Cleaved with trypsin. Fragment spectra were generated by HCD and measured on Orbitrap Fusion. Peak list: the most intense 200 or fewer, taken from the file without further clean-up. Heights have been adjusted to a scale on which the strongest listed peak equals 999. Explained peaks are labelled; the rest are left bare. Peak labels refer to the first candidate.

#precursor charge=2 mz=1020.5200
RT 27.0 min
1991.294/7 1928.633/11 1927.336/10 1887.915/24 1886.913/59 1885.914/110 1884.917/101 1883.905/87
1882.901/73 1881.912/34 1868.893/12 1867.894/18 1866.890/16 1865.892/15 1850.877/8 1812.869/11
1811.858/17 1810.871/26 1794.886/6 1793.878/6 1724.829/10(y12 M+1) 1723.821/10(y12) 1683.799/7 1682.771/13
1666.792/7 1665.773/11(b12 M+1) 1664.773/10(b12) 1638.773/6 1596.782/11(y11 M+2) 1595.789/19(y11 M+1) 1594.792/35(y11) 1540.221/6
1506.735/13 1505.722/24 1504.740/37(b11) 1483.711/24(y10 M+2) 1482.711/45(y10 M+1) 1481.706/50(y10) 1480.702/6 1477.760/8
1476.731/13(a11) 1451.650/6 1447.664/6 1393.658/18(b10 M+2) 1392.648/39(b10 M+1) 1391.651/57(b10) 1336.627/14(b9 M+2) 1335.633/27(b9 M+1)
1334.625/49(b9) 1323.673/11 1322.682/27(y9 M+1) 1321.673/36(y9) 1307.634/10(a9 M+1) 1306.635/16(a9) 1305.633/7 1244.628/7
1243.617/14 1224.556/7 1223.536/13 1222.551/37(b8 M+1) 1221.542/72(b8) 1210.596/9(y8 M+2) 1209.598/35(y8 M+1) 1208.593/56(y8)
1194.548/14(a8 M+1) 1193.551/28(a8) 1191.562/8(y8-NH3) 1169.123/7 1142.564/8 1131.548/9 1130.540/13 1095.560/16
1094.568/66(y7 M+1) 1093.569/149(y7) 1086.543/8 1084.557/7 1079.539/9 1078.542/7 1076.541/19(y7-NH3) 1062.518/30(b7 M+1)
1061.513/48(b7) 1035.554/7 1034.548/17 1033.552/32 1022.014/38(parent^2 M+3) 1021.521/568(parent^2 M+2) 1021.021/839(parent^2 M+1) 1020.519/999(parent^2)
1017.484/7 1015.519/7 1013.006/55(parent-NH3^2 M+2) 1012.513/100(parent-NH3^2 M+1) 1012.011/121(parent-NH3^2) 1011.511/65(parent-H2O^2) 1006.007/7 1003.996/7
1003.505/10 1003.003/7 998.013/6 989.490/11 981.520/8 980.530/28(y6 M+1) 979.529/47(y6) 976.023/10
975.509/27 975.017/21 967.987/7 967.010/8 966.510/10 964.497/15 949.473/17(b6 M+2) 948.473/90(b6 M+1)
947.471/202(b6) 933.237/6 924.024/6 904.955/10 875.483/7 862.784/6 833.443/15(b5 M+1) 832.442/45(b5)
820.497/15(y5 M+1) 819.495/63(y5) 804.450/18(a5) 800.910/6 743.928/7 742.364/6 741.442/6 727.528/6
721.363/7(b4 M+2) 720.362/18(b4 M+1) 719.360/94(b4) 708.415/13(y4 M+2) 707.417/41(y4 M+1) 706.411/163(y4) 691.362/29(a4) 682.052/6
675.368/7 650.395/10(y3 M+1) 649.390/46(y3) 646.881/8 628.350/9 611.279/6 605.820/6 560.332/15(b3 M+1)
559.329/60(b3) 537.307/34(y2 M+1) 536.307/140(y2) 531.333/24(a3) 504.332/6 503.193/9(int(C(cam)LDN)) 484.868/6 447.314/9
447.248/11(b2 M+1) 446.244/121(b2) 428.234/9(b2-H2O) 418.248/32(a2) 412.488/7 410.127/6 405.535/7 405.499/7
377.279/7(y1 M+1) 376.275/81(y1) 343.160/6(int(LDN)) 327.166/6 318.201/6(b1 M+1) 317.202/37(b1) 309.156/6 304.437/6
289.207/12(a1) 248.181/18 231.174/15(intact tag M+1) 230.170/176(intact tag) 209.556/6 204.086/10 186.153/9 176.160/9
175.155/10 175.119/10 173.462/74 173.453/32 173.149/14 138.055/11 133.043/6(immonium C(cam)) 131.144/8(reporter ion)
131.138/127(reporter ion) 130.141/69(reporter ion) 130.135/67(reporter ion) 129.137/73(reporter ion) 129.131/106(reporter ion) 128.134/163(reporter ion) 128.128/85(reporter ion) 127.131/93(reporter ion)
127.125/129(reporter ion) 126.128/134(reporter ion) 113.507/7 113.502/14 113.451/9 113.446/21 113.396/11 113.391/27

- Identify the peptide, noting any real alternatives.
  (tmt)-SELC(cam)LDNC(cam)IGIC(cam)K(tmt) - 0.99

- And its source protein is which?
  Kelch-like protein 10 (KLHL10, Q6JEL2), residues 134 to 146.

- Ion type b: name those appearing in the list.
  b1, b2, b3, b4, b5, b6, b7, b8, b9, b10, b11 and b12.

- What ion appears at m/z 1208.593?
  The ion y8 accounts for m/z 1208.593: the last 8 residues (DNCIGICK), charge 1+.

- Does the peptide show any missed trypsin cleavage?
  Zero missed sites.